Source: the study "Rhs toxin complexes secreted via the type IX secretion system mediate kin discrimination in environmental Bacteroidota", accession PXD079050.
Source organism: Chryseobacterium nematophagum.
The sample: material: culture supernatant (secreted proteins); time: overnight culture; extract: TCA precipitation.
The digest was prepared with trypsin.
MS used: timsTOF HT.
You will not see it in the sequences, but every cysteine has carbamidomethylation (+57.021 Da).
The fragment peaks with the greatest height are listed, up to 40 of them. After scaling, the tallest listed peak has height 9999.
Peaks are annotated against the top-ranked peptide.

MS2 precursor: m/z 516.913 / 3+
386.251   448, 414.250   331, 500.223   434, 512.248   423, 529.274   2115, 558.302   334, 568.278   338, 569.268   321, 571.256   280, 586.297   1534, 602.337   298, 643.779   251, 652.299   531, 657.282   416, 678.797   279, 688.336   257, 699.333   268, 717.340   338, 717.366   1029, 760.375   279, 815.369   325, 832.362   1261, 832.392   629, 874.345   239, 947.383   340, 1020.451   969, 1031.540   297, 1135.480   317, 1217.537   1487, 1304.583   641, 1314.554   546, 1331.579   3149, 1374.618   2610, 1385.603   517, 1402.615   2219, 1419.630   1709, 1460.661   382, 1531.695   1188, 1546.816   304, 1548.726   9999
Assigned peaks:
386.25: a4
414.25: b4
500.22: int DRNN
512.25: b5-NH3
529.27: b5
558.30: a6
568.28: b6-H2O
569.27: b6-NH3
586.30: b6
602.34: y5
657.28: b12-H2O 2+
699.33: b7-H2O
717.34: b7
717.37: y6
815.37: y7-NH3
832.36: b8
832.39: y7
947.38: b9
1020.45: y9
1135.48: y10
1217.54: b11
1314.55: b12-NH3
1331.58: b12
1374.62: y13-H2O
1385.60: b13-NH3
1402.62: b13
1548.73: precursor
First choice: RGTVN[+0.9840]GMDDRNNAK (almost certain)
Elemental formula: C59H101N23O24S
Calculated mass: 1547.7111 Da
From protein: Elongation factor G (fusA, A0A3M7LG00)
Taxon: Chryseobacterium nematophagum